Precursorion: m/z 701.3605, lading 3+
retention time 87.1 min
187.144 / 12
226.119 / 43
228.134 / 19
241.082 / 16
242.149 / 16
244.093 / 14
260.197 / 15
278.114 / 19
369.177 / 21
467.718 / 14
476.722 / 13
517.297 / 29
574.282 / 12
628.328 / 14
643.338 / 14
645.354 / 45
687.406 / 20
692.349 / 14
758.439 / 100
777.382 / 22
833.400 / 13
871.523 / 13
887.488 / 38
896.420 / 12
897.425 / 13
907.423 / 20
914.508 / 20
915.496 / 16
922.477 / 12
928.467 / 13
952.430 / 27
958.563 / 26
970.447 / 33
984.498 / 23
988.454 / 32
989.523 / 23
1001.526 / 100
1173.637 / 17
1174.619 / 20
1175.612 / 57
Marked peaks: internal-LN at 228.134, b2-H2O at 241.082, internal-LQ at 242.149, internal-QD at 244.093, y2 at 260.197, y4 at 517.297, y5-NH3 at 628.328, y5 at 645.354, y6 at 758.439, y7 at 887.488, b9-H2O at 970.447, y8-NH3 at 984.498, b9 at 988.454, y8 at 1001.526
Top hit: EEGVKQDTTLNELQEQLK
Estimated probability: 0.90
Chemical formula: C88H148N24O35 | Calculated monoisotopic mass: 2101.0539 Da | Precursor mass error: +2.7 ppm | Cleavages seen: 7 of 17 | Source protein: Golgin subfamily A member 4 (GOLGA4, Q13439) | Organism: Homo sapiens | Measured neutral mass: 2101.060 Da | Order taken from the database: E1-T9, E15-Q16, L17-K18

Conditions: Taxon: Homo sapiens. Sample conditions: run type: fraction series; material: cell lysate tryptic digest; method: 2D SCX-RP UHPLC-MS/MS, long gradients; fraction: SCX 20 mM salt step. Digested with trypsin. Fragmented by HCD.